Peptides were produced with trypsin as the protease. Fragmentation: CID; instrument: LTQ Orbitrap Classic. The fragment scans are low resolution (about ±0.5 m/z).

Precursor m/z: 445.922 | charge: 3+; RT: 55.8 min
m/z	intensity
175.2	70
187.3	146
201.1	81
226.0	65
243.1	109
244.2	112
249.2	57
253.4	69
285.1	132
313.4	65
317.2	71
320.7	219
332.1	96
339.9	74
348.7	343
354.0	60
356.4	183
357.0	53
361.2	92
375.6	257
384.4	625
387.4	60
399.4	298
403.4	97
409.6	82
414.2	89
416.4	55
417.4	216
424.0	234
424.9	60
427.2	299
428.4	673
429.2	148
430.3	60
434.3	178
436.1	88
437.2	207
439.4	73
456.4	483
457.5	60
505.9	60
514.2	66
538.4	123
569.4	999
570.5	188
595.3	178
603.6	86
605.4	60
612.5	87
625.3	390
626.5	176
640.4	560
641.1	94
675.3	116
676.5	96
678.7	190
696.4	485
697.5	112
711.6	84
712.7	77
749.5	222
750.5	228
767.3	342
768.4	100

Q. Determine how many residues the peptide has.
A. 12 residues in total.

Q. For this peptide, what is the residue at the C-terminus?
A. Lysine [K].

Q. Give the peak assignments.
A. 538.4 (y4); 625.3 (y5 +S); 696.4 (y6 +A); 348.7 (y6^2); 767.3 (y7 +A); 384.4 (y7^2); 456.4 (b4); 569.4 (b5 +L); 640.4 (b6 +A); 320.7 (b6^2); 711.6 (b7 +A); 356.4 (b7^2); 595.3 (b11^2 or y11-18^2); 570.5 (b5+i); 626.5 (y5+i); 697.5 (y6+i); 768.4 (y7+i)

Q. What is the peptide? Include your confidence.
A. KVDLLAASDLYK (confidence 99%)

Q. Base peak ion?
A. The ion at m/z 569.4 is b5, corresponding to the first 5 residues (KVDLL), charge 1+.